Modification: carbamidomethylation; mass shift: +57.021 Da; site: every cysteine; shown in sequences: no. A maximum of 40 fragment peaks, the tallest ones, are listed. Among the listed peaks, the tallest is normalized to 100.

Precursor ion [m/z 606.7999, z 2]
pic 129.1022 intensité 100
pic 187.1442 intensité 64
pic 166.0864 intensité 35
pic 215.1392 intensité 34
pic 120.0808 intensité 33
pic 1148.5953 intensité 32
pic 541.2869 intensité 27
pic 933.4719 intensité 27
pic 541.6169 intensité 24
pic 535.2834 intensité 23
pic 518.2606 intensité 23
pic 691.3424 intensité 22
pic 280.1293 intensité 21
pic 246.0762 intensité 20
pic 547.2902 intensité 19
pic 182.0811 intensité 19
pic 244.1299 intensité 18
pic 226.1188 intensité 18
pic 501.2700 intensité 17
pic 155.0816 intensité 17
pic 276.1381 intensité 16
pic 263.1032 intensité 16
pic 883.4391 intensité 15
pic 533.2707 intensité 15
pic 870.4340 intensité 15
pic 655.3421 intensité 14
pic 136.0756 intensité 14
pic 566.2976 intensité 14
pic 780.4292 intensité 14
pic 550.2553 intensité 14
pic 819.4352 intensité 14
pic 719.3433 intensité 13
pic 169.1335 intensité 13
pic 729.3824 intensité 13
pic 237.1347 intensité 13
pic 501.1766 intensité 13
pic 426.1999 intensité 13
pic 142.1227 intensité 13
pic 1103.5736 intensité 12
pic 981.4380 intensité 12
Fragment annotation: 166.09 -> y1; 280.13 -> y2; 883.44 -> y7; 550.26 -> y9(2+); 215.14 -> b2; 933.47 -> b8; 263.10 -> y2-NH3; 691.34 -> y6-CH4SO; 819.44 -> y7-CH4SO; 981.44 -> y8-NH3; 518.26 -> y9-CH4SO(2+); 187.14 -> a2; 120.08 -> imm. F
Sequence: LTDKM[+15.9949]KEANF, probability 99%
PTMs: oxidation on M5 | Theoretical neutral mass: 1211.5856 Da | Error: -0.3 ppm | Cleavages seen: 5 of 9 | Measured neutral mass: 1211.585 Da

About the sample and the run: The analysed material came from Caenorhabditis elegans. The sample: strain: syp-4::ha(ie29); gfp::cosa-1(meIs8); genotype: HA-tagged SYP-4, GFP-tagged COSA-1; material: meiotic nuclei from germline; time: young adult (48 hours after L1); medium: peptone-enriched nematode growth medium with E. coli OP50; treatment: bait: anti-HA antibody (SYP-4::HA); extract: anti-HA immunoprecipitation, in-gel digestion. The peptides result from digestion with chymotrypsin.